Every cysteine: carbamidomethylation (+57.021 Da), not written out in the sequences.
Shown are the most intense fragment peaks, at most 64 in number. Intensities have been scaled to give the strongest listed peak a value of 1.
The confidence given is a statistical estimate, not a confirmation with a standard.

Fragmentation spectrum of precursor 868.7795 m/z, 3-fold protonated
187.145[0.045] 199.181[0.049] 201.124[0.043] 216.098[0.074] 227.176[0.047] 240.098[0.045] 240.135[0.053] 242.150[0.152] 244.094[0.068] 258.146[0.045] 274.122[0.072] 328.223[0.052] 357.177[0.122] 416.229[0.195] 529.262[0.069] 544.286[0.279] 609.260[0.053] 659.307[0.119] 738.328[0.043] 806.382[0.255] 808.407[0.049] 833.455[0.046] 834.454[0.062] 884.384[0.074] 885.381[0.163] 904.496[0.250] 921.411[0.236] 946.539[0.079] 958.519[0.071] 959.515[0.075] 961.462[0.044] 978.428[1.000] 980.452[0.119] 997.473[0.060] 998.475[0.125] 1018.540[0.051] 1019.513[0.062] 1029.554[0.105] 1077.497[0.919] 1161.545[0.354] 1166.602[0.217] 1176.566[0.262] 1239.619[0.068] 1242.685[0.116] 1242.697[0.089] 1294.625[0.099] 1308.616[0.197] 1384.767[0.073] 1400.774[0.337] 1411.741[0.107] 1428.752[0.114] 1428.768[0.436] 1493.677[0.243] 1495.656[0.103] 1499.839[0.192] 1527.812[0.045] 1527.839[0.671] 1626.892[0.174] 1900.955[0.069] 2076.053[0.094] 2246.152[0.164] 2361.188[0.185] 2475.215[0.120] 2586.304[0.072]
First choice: KDDGIIRPVTFWVVGDFDQPSGR
Chance of being right: 0.99
Chemical formula: C118H178N32O35
Monoisotopic mass: 2603.3132 Da
Error: +1.3 ppm
Explained intensity: 61%
Protein match: UDP-glucose ceramide glucosyltransferase-like 1 (uggt1, A0JMD3)
Residues: 722-744
Neutral mass: 2603.317 Da
Order not fixed by the main ion series: K1-D2, G4-I5, I6-F11, P20-R23
Fragment assignments:
199.181 internal II-CO
201.124 internal VT
216.098 internal DQ-CO
227.176 internal II
244.094 internal DQ
416.229 y4
529.262 b5
544.286 y5
659.307 y6
806.382 y7
833.455 b15-H2O(2+)
921.411 y8
978.428 y9
1077.497 y10
1176.566 y11
1242.685 b11
1400.774 a12
1411.741 b12-NH3
1428.768 b12
1499.839 a13
1527.839 b13
1626.892 b14
2076.053 y18
2246.152 y20
2361.188 y21

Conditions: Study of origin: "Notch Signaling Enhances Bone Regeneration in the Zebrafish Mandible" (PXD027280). Source species: Danio rerio. Sample conditions: material: regenerating mandible tissue. Peptides were generated by digestion with trypsin. The experiment used Q Exactive HF as its mass spectrometer. The peak lists were processed by MaxQuant, which moves fragments of known charge to their 1+ m/z.